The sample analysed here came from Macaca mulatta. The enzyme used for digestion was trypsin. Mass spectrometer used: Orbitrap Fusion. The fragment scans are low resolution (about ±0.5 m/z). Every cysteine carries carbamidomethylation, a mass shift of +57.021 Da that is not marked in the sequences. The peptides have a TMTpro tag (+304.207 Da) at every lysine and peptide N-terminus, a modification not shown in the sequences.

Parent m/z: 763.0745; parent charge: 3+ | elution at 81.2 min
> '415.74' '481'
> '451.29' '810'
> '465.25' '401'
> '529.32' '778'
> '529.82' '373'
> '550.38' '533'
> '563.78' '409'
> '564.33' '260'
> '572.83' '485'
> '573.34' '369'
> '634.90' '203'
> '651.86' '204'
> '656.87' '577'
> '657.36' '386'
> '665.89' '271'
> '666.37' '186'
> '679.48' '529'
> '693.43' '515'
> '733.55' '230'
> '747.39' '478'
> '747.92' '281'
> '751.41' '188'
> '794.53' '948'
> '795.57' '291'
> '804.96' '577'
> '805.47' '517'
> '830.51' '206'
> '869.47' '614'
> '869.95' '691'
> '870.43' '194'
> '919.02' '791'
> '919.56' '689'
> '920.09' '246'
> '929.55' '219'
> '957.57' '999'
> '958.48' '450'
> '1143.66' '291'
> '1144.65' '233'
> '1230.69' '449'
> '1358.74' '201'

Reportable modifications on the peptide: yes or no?
No modification to report.

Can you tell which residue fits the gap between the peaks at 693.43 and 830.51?
They sit 137.08 apart, and that matches histidine (H) (residue mass 137.06).

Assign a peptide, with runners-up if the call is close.
#1 SPGFHVQSWYDEVK - 0.99

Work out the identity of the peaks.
{"b5++": 415.74, "y1+": 451.29, "b6++": 465.25, "b7++": 529.32, "y2+": 550.38, "b8++": 572.83, "b9-H2O++": 656.87, "b9++": 665.89, "y3+": 679.48, "b4+": 693.43, "b10++": 747.39, "y4+": 794.53, "y4+ isotope": 795.57, "b11++": 804.96, "b5+": 830.51, "b12++": 869.47, "b13++": 919.02, "b6+": 929.55, "y5+": 957.57, "y5+ isotope": 958.48, "y6+": 1143.66, "y7+": 1230.69, "y8+": 1358.74}

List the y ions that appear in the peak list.
y1, y2, y3, y4, y5, y6, y7 and y8.

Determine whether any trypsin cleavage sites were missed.
None were missed.